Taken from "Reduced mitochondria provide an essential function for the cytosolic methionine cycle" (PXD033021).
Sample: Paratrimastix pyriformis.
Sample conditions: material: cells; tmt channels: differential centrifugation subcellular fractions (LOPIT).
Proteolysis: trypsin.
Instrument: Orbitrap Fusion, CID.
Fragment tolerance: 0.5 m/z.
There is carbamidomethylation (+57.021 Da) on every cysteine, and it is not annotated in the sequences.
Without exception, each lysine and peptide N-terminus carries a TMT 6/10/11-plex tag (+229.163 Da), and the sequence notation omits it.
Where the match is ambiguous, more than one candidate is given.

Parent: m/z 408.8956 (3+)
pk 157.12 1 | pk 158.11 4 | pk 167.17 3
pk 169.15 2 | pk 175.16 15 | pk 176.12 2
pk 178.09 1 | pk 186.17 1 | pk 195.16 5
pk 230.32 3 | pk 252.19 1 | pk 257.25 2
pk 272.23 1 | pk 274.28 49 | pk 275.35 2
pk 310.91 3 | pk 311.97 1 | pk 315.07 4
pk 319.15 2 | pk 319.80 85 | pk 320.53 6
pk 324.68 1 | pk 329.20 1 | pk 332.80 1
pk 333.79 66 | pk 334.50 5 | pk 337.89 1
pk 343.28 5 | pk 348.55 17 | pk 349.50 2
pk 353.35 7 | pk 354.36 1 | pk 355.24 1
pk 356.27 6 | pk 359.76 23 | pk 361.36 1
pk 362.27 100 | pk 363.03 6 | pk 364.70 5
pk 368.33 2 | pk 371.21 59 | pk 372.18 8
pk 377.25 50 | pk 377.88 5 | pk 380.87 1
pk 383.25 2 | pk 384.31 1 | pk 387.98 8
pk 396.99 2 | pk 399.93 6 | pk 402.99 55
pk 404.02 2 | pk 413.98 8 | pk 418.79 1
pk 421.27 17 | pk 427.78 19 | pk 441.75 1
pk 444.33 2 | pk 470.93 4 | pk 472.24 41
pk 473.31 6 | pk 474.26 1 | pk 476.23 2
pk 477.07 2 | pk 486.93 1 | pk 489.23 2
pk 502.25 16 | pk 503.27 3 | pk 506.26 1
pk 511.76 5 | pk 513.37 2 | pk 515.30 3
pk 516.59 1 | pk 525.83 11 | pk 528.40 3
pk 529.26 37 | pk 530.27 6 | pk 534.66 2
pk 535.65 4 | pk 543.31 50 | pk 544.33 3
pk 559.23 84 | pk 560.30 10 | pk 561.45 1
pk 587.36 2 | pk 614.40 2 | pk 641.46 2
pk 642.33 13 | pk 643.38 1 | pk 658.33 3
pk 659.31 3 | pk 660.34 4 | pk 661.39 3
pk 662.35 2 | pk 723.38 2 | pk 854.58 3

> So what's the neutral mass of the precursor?
First m/z − 1.00728, then × 3: 1223.665 Da.

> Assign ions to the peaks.
y1-NH3 158.11
y1 175.16
y2 274.28
b4^2+ 333.79
b1 343.28
y6^2+ 348.55
b5^2+ 362.27
y3 371.21
y3 M+1 372.18
y7^2+ 377.25
parent-H2O^3+ 402.99
b6^2+ 427.78
b2 472.24
b2 M+1 473.31
b7^2+ 476.23
y4 502.25
y4 M+1 503.27
b8^2+ 525.83
b3 529.26
b3 M+1 530.27
y5 559.23
y5 M+1 560.30
b5 723.38

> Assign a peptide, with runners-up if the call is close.
- LEGHGMPVR	0.99

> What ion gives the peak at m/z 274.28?
The peak at m/z 274.28 belongs to y2, i.e. the last 2 residues (VR), charge 1+.

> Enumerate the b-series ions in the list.
b1, b2, b3, b4, b5, b6, b7 and b8.

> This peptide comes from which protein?
WD repeat protein 61 (PAPYR_2648, A0ABQ8UQR9), residues 188 to 196.

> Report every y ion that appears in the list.
y1, y2, y3, y4, y5, y6 and y7.